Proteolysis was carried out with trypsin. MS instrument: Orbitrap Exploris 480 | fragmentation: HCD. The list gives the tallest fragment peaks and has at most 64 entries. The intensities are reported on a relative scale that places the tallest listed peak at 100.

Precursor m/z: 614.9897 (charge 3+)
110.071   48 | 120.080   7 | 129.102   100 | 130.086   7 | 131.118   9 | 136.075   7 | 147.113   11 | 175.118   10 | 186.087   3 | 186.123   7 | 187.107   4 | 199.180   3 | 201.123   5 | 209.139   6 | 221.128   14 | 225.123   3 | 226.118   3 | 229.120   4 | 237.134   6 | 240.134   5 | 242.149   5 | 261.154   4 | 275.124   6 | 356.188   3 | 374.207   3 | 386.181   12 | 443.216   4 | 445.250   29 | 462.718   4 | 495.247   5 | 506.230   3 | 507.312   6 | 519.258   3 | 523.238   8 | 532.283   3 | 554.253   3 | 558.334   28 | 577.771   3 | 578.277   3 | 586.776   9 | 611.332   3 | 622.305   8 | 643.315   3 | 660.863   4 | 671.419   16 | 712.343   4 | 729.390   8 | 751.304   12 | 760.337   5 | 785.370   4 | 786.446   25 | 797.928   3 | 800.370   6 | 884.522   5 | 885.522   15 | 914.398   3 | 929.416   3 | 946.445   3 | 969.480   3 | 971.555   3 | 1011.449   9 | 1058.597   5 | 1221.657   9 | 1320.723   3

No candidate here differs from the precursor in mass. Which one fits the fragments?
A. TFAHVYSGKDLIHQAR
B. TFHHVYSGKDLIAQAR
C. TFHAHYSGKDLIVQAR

Select B (TFHHVYSGKDLIAQAR).

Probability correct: 0.99
Fragment annotation: 175.118 (y1) | 445.250 (y4) | 558.334 (y5) | 671.419 (y6) | 786.446 (y7) | 971.555 (y9) | 1058.597 (y10) | 1221.657 (y11) | 611.332 (y11^2) | 1320.723 (y12) | 660.863 (y12^2) | 729.390 (y13^2) | 797.928 (y14^2) | 532.283 (y14^3) | 386.181 (b3) | 523.238 (b4) | 622.305 (b5) | 785.370 (b6) | 929.416 (b8) | 586.776 (b10^2) | 643.315 (b11^2) | 577.771 (b10-H2O^2) | 221.128 (a2) | 495.247 (a4) | 186.123 (int(GK)) | 209.139 (int(HV-CO)) | 237.134 (int(HV)) | 275.124 (int(HH)) | 110.071 (imm(H)) | 120.080 (imm(F)) | 136.075 (imm(Y)) | 578.277 (b10-H2O^2 M+1)